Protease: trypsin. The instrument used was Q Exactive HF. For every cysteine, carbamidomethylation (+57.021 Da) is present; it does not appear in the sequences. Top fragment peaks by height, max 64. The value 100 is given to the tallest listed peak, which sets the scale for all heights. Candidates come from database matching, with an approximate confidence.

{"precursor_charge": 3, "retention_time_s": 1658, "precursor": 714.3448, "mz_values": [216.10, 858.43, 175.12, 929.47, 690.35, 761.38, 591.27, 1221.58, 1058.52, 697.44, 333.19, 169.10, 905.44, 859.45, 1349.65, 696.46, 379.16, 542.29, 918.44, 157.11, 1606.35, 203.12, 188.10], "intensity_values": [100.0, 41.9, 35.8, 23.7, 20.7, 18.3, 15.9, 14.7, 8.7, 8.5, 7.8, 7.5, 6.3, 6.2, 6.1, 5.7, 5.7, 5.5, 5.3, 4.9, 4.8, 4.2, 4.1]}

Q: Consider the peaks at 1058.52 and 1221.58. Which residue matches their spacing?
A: The spacing of 163.06 matches tyrosine (Y), whose residue mass is 163.06.

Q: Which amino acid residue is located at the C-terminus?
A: G, glycine.

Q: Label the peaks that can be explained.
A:
y3 +TRG	333.19
y5 +EE	591.27
y6 +V	690.35
y7 +A	761.38
y8 +P	858.43
y9 +A	929.47
y10 +E	1058.52
y11 +Y	1221.58
y12 +K	1349.65
b2 +TN	216.10
b3 +Y	379.16
a2	188.10
internal AP	169.10

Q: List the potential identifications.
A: TNYPTSQKYEAPAVEETRG (firm)

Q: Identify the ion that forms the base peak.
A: m/z 216.10 is b2: the first 2 residues (TN), charge 1+.

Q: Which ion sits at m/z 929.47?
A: The ion at m/z 929.47 is y9, corresponding to the last 9 residues (APAVEETRG), charge 1+.